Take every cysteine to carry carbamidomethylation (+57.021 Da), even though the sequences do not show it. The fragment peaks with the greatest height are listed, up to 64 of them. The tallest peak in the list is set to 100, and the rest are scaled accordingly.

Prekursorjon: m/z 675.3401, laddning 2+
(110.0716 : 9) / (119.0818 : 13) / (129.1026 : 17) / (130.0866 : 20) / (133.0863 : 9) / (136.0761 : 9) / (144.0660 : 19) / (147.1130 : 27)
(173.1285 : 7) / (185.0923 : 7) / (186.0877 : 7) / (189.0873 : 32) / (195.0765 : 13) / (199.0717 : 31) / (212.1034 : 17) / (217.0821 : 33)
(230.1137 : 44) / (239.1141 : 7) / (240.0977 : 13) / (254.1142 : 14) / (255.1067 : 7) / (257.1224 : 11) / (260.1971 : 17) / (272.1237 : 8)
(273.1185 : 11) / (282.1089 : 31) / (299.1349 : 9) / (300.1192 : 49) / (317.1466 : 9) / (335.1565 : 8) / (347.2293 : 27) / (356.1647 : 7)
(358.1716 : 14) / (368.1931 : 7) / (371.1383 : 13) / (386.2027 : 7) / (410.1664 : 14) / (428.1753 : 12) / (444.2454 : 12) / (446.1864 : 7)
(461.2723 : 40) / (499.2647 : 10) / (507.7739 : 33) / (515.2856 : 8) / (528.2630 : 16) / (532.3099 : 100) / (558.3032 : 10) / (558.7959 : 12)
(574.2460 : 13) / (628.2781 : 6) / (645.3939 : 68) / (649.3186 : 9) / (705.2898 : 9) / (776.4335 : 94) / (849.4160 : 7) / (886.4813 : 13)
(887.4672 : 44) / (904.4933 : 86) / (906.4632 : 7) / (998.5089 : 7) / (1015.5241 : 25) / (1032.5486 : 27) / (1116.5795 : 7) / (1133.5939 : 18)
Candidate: DTTQQMIANSLK 99%
PTMs: none | Mass error: -0.0 ppm | Cleavages seen: 10 of 11 | From protein: Dynactin subunit 2 (DCTN2, Q13561) | Residues: 354-365 | Species: Homo sapiens | Neutral mass: 1348.666 Da | Order not shown by the fragments: D1-T2
Assignments:
(110.0716 : 9) ? / (119.0818 : 13) ? / (129.1026 : 17) y1-H2O / (130.0866 : 20) y1-NH3 / (133.0863 : 9) ? / (136.0761 : 9) ? / (144.0660 : 19) ? / (147.1130 : 27) y1
(173.1285 : 7) ? / (185.0923 : 7) ? / (186.0877 : 7) AN internal / (189.0873 : 32) a2 / (195.0765 : 13) ? / (199.0717 : 31) b2-H2O / (212.1034 : 17) TQ-H2O internal / (217.0821 : 33) b2
(230.1137 : 44) TQ internal / (239.1141 : 7) ? / (240.0977 : 13) ? / (254.1142 : 14) ? / (255.1067 : 7) ANS-H2O internal / (257.1224 : 11) QQ internal / (260.1971 : 17) y2 / (272.1237 : 8) ?
(273.1185 : 11) ANS internal / (282.1089 : 31) ? / (299.1349 : 9) ? / (300.1192 : 49) b3-H2O / (317.1466 : 9) ? / (335.1565 : 8) ? / (347.2293 : 27) y3 / (356.1647 : 7) ?
(358.1716 : 14) TQQ internal / (368.1931 : 7) ? / (371.1383 : 13) ? / (386.2027 : 7) IANS internal / (410.1664 : 14) ? / (428.1753 : 12) b4-H2O / (444.2454 : 12) y4-NH3 / (446.1864 : 7) b4
(461.2723 : 40) y4 / (499.2647 : 10) ? / (507.7739 : 33) y9-H2O^2 / (515.2856 : 8) y5-NH3 / (528.2630 : 16) ? / (532.3099 : 100) y5 / (558.3032 : 10) y10-H2O^2 / (558.7959 : 12) y10-NH3^2
(574.2460 : 13) b5 / (628.2781 : 6) ? / (645.3939 : 68) y6 / (649.3186 : 9) ? / (705.2898 : 9) b6 / (776.4335 : 94) y7 / (849.4160 : 7) ? / (886.4813 : 13) y8-H2O
(887.4672 : 44) y8-NH3 / (904.4933 : 86) y8 / (906.4632 : 7) ? / (998.5089 : 7) ? / (1015.5241 : 25) y9-NH3 / (1032.5486 : 27) y9 / (1116.5795 : 7) y10-NH3 / (1133.5939 : 18) y10

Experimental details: This one is from Homo sapiens. MS/MS fragmentation: HCD.